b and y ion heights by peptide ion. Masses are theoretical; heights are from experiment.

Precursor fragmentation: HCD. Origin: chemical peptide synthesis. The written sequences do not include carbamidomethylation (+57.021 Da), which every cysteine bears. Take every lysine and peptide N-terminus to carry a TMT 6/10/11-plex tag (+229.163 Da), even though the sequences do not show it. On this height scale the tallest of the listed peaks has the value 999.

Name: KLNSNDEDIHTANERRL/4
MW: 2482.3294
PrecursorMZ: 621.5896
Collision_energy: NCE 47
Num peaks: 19
132.102 80 y1
222.656 80 y3++
288.203 140 y2
294.218 240 b1++
350.760 140 b2++
407.781 290 b3++
444.304 110 y3
451.297 120 b4++
498.770 230 y8++
508.319 260 b5++
555.312 150 y9++
565.832 659 b6++
587.428 120 b1
630.353 200 b7++
687.867 999 b8++
744.409 110 b9++
758.427 100 y6
859.474 70 y7
1374.727 50 b8

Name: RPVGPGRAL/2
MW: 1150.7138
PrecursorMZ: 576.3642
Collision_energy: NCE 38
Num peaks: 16
132.102 20 y1
203.139 30 y2
320.211 10 b4++
359.240 20 y3
386.271 589 b1
397.248 20 b6++
416.262 10 y4
475.298 370 b7++
510.817 110 b8++
513.314 30 y5
570.336 70 y6
582.393 30 b3
639.414 20 b4
669.404 20 y7
766.457 999 y8
793.488 20 b6

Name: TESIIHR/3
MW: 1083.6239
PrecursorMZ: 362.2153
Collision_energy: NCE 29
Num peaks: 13
156.593 100 y2++
175.119 400 y1
213.135 110 y3++
269.677 10 y4++
312.178 649 y2
331.218 120 b1
425.262 829 y3
460.260 500 b2
538.346 90 y4
547.292 999 b3
625.378 50 y5
660.377 250 b4
773.461 20 b5

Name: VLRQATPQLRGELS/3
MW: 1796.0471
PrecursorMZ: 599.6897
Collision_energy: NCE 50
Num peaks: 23
106.050 90 y1
219.134 90 y2
299.716 380 b3++
329.239 999 b1
363.745 130 b4++
399.263 110 b5++
442.323 529 b2
449.787 380 b6++
498.314 70 b7++
561.299 80 y5
562.343 400 b8++
598.424 310 b3
618.885 90 b9++
674.383 90 y6
725.446 20 b11++
797.519 30 b5
802.442 90 y7
898.567 40 b6
899.495 260 y8
1000.542 40 y9
1071.579 50 y10
1123.678 30 b8
1199.638 20 y11